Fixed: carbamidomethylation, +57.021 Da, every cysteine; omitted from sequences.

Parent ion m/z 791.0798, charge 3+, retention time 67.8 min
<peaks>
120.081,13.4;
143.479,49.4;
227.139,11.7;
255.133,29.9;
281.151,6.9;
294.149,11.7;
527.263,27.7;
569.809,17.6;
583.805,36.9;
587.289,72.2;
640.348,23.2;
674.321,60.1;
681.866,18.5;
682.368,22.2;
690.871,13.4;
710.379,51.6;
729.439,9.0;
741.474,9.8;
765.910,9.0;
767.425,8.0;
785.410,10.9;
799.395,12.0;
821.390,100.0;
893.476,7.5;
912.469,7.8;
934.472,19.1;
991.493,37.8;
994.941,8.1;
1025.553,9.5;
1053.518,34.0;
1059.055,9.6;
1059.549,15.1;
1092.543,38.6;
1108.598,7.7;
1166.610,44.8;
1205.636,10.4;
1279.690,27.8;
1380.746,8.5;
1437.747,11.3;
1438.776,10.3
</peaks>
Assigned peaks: y6+ (587.289); y6++ (294.149); y7+ +S (674.321); y8+ +F (821.390); y9+ +L (934.472); y10+ +G (991.493); y11+ +T (1092.543); y12+ +L (1205.636); y20++ (1059.055); b2+ +[Delta:H(2)C(2)]-VE (255.133); b9+ (1053.518); b9++ (527.263); b10+ +I (1166.610); b10++ (583.805); b11+ +L (1279.690); b11++ (640.348); b12+ +T (1380.746); b12++ (690.871); b13+ +G (1437.747); b12-H2O++ (681.866); b13-H2O++ (710.379); a2+ (227.139); parent-NH3+++ (785.410); imm(F) (120.081); b12-H2O++ iso1 (682.368); y20++ iso1 (1059.549)
Putative IDs:
* [Delta:H(2)C(2)]-VEPERSITDILTGLFSPGSGNR (prob. 0.30)
Neutral mass: 2370.218 Da

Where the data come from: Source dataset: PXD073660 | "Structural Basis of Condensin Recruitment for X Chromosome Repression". This sample is of Caenorhabditis elegans origin. Experimental condition: treatment: BS3 cross-linking; dose: 0.5 mM BS3; extract: in-gel trypsin digest of cross-linked bands. Proteins were proteolysed with trypsin. Acquired on Orbitrap Ascend.